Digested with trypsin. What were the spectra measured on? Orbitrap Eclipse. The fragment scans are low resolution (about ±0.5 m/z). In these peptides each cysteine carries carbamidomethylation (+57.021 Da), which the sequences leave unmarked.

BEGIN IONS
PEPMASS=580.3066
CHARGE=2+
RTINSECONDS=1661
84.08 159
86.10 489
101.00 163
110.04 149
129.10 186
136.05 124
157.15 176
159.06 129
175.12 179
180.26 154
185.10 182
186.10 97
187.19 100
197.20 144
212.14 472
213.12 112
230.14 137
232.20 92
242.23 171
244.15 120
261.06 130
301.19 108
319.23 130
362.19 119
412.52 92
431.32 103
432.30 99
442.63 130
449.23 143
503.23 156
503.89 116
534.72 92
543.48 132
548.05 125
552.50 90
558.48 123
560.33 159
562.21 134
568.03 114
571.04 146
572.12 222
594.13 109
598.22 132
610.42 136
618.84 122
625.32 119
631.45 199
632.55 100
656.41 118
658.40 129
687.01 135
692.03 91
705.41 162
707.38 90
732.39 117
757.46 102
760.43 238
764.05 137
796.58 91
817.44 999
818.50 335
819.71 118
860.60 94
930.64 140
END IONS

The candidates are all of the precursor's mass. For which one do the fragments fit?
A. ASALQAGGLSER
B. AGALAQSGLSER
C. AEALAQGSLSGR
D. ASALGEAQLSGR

Choice D (ASALGEAQLSGR). Matched b and y ions per candidate: 7 for A, 4 for B, 4 for C and 11 for D.

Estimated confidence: 0.99
Peak annotations: 86.10 (imm(L/I)), 157.15 (y1-H2O), 159.06 (b2), 175.12 (y1), 212.14 (b3-H2O), 230.14 (b3), 232.20 (y2), 301.19 (y3-H2O), 319.23 (y3), 432.30 (y4), 560.33 (y5), 631.45 (y6), 632.55 (y6 13C), 760.43 (y7), 817.44 (y8), 818.50 (y8 13C), 930.64 (y9)